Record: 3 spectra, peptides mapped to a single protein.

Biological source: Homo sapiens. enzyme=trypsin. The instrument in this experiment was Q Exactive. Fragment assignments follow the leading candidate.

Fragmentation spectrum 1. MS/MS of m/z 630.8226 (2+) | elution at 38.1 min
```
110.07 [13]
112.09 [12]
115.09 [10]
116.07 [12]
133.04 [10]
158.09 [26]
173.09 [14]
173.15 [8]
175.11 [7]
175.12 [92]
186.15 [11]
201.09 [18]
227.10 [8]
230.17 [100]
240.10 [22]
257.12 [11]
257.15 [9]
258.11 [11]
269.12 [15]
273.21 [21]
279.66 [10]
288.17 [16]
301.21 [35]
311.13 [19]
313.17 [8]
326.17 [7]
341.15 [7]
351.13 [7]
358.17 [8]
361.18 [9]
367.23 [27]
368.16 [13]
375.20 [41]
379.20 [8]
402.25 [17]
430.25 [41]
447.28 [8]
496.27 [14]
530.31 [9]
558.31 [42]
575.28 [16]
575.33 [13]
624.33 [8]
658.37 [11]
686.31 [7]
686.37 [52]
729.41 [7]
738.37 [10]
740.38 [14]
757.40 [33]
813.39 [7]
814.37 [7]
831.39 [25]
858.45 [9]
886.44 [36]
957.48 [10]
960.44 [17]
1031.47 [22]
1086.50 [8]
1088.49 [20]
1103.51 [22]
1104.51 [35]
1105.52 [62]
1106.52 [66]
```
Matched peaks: [(112.09, "imm(R-NH3)"), (158.09, "y1-NH3"), (173.09, "int(AE-CO)"), (175.12, "y1"), (201.09, "int(AE)"), (230.17, "cleaved tag"), (257.12, "int(QQ)"), (258.11, "int(Q(deam)Q)"), (273.21, "a1"), (301.21, "b1"), (358.17, "y3-NH3"), (375.20, "y3"), (402.25, "a2"), (430.25, "b2"), (530.31, "a3"), (558.31, "b3"), (575.28, "y5"), (658.37, "a4"), (686.31, "y6-NH3"), (686.37, "b4"), (729.41, "a5"), (740.38, "b5-NH3"), (757.40, "b5"), (813.39, "y7-H2O"), (814.37, "y7-NH3"), (831.39, "y7"), (858.45, "a6"), (886.44, "b6"), (957.48, "b7"), (960.44, "y8")]
Peptide: (tmt)-AQ(deam)QQAEAER - 99%

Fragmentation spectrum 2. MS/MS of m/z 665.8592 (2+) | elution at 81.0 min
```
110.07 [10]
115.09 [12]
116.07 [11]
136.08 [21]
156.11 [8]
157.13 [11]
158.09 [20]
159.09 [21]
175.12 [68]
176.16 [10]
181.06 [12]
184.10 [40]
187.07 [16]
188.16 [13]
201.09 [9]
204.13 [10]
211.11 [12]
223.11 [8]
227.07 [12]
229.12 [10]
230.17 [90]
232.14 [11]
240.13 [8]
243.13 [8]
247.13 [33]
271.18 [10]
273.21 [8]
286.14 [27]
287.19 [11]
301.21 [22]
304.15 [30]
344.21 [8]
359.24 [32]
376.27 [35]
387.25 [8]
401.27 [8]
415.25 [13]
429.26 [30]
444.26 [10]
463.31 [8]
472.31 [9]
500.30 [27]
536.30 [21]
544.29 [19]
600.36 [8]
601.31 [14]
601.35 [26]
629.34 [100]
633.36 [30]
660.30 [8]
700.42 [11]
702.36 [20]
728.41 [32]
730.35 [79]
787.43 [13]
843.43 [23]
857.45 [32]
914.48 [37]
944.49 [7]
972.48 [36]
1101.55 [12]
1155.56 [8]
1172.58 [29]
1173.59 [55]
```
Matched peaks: [(158.09, "y1-NH3"), (175.12, "y1"), (230.17, "cleaved tag"), (271.18, "y2-NH3"), (287.19, "b1"), (344.21, "b2"), (359.24, "y3"), (387.25, "a3"), (415.25, "b3"), (544.29, "b4"), (601.31, "b5"), (702.36, "a6"), (730.35, "b6"), (787.43, "y7"), (843.43, "b7"), (944.49, "a8"), (972.48, "b8")]
Peptide: (tmt)-GGAEGELQ(deam)ALR - 99%

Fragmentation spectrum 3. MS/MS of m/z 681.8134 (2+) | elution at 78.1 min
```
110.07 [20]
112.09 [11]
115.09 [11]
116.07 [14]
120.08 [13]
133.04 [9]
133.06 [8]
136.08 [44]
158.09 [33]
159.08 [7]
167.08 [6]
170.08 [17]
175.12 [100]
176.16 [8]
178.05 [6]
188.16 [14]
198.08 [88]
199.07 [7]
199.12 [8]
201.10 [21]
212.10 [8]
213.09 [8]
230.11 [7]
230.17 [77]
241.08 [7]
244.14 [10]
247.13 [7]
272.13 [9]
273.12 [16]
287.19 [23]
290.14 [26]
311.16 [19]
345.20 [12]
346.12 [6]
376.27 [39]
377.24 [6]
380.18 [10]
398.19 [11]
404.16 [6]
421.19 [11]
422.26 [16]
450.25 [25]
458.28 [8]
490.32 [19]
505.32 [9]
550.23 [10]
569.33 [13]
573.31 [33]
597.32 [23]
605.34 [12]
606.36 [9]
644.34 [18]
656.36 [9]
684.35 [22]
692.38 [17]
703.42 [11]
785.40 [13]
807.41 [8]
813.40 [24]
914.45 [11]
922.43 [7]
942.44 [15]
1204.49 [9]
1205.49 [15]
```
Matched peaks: [(112.09, "imm(R-NH3)"), (120.08, "imm(F)"), (136.08, "imm(Y)"), (158.09, "y1-NH3"), (175.12, "y1"), (230.17, "cleaved tag"), (272.13, "y2-H2O"), (273.12, "y2-NH3"), (287.19, "b1"), (290.14, "y2"), (346.12, "int(SEE)"), (404.16, "y3-NH3"), (421.19, "y3"), (422.26, "a2"), (450.25, "b2"), (550.23, "y4"), (569.33, "a3"), (597.32, "b3"), (656.36, "a4"), (684.35, "b4"), (785.40, "a5"), (813.40, "b5"), (914.45, "a6"), (942.44, "b6")]
Peptide: (tmt)-GYFSEEMN(deam)R - 99%

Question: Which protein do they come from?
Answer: Plectin (PLEC, Q15149).